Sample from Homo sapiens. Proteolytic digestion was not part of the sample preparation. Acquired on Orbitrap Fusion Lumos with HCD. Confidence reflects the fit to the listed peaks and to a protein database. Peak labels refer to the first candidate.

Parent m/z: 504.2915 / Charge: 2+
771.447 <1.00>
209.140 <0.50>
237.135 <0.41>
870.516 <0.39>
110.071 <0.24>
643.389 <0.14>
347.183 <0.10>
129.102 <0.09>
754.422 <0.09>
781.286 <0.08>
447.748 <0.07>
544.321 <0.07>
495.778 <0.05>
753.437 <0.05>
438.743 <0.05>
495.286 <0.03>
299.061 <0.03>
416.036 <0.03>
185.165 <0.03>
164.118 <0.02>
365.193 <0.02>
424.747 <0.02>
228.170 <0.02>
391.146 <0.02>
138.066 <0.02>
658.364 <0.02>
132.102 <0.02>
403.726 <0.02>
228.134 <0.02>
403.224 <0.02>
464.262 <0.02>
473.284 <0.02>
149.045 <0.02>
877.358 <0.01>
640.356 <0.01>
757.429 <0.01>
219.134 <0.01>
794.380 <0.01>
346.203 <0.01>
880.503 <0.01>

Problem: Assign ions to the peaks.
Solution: 132.102 = y1; 473.284 = y4; 544.321 = y5; 643.389 = y6; 771.447 = y7; 870.516 = y8; 237.135 = b2; 365.193 = b3; 464.262 = b4; 346.203 = b6 2+; 403.224 = b7 2+; 438.743 = b8 2+; 754.422 = y7-NH3; 347.183 = b3-H2O; 209.140 = a2; 495.286 = prec-H2O 2+; 495.778 = prec-NH3 2+; 228.134 = internal-VQ; 110.071 = immonium H

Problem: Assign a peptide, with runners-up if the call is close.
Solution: HVQVARNAL
Confidence: 99%
Lower-ranked matches: none in contention

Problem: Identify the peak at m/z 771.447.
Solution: m/z 771.447 = y7; the last 7 residues (QVARNAL), charge 1+.

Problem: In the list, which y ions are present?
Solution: y1, y4, y5, y6, y7 and y8.

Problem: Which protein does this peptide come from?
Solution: Sialoadhesin (SIGLEC1, Q9BZZ2), residues 1401 to 1409.

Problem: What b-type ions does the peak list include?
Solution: b2, b3, b4, b6, b7 and b8.